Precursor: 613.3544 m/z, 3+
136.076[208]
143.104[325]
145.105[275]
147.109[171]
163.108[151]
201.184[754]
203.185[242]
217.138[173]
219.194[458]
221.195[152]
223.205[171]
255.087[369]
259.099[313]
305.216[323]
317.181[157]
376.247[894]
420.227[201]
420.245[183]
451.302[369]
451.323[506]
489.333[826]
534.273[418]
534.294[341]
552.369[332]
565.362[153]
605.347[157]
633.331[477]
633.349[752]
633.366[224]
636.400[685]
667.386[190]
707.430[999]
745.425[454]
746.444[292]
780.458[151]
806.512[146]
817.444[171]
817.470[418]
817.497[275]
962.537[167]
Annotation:
- 136.076: imm(Y)
- 376.247: b1+
- 451.323: y1+
- 489.333: b2+
- 636.400: b3+
- 707.430: b4+
- 745.425: y3+
- 806.512: b5+
Top hit: [iTRAQ8plex]-ALFAVSSIMYK[iTRAQ8plex] (99%)
Elemental formula: C72[13C]14H140N18[15N]2O21S
Error: -11.9 ppm
Matched intensity: 34%
Measured neutral mass: 1837.041 Da
Order not shown by the fragments: S6-I8, M9-Y10

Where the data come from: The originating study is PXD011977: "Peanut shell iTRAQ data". Taxonomy: Arachis hypogaea. Conditions of this sample: run type: fraction series; material: shell; extract: high-pH reversed-phase peptide fraction; itraq channels: mixed treatment conditions. The protein sample was treated with trypsin for digestion. Spectra were acquired on TripleTOF 5600.